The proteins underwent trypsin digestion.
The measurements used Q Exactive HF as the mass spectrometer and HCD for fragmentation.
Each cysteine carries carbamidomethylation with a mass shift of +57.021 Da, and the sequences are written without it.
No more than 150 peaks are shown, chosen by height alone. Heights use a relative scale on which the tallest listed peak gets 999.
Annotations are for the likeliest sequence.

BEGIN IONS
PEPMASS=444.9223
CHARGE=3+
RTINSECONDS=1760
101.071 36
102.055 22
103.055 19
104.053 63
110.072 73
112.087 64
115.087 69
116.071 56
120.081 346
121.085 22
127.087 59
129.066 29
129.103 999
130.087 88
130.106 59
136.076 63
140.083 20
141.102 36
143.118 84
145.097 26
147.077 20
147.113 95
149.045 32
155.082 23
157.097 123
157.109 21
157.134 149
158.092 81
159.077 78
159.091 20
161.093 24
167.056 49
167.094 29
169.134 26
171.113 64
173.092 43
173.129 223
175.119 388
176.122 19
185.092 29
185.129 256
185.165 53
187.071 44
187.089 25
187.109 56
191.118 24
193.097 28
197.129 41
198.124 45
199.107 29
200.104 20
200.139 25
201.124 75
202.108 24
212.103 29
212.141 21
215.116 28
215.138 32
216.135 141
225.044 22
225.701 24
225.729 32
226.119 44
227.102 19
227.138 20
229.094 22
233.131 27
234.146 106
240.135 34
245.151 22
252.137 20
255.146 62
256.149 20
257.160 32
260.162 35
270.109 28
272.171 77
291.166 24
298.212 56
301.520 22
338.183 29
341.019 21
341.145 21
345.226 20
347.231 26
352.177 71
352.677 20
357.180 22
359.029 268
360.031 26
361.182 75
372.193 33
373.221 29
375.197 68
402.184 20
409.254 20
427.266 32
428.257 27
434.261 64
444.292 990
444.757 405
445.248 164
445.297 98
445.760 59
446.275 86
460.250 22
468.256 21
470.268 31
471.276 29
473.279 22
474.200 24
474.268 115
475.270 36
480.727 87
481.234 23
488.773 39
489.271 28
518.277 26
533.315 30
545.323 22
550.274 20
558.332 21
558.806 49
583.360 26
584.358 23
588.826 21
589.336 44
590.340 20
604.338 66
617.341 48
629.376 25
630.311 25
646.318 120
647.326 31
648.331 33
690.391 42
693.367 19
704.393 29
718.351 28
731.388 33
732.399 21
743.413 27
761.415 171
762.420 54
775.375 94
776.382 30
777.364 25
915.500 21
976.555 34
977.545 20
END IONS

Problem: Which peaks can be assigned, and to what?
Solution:
| m/z | ion |
|---|---|
| 147.11 | y1 +K |
| 234.15 | y2 +S |
| 347.23 | y3 +L |
| 434.26 | y4 +S |
| 704.39 | y7 +GNV |
| 761.42 | y8 +G |
| 976.56 | y10 +SK |
| 488.77 | y10^2 |
| 545.32 | y11^2 +L |
| 588.83 | y12^2 +S |
| 157.10 | b2 +GV |
| 130.09 | y1-NH3 |
| 743.41 | y8-H2O |
| 226.12 | b3-H2O |
| 129.10 | a2 |
| 216.14 | a3 |
| 229.09 | GGN internal |
| 130.11 | a2 iso1 |
| 489.27 | y10^2 iso1 |
| 762.42 | y8 iso1 |

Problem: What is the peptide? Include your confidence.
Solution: GVSLSKGGNVSLSK
Estimated probability: 99%
Other candidates: none

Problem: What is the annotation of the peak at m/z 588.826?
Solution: Peak m/z 588.826 -> y12^2: the last 12 residues (SLSKGGNVSLSK), charge 2+.